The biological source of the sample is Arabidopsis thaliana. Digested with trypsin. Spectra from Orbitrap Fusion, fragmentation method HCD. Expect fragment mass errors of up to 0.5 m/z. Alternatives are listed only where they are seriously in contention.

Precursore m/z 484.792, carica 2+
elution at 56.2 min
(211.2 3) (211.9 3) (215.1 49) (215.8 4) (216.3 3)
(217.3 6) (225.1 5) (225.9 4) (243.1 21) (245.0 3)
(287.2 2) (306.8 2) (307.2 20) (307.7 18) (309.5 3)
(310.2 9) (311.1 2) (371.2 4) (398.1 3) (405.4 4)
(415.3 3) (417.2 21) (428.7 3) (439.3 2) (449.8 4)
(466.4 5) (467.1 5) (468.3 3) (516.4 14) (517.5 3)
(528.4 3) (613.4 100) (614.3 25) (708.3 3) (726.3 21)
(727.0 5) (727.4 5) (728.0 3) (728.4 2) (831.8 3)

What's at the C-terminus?
Residue: arginine (R).

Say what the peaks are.
m/z 417.2: y3 +LER
m/z 516.4: y4 +V
m/z 613.4: y5 +P
m/z 307.2: y5²⁺
m/z 726.3: y6 +L
m/z 243.1: b2 +EI
m/z 287.2: y2-NH3
m/z 225.1: b2-H2O
m/z 215.1: a2
m/z 517.5: y4+i
m/z 614.3: y5+i

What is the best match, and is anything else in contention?
EILPVLER
Probability correct: 0.95

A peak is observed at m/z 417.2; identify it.
The ion observed at m/z 417.2 is y3. It represents the last 3 residues (LER), charge 1+.

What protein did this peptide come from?
U-box domain-containing protein 51 (PUB51, Q9FKG5), residues 695 to 702; it is shared, with other genes numbering 2.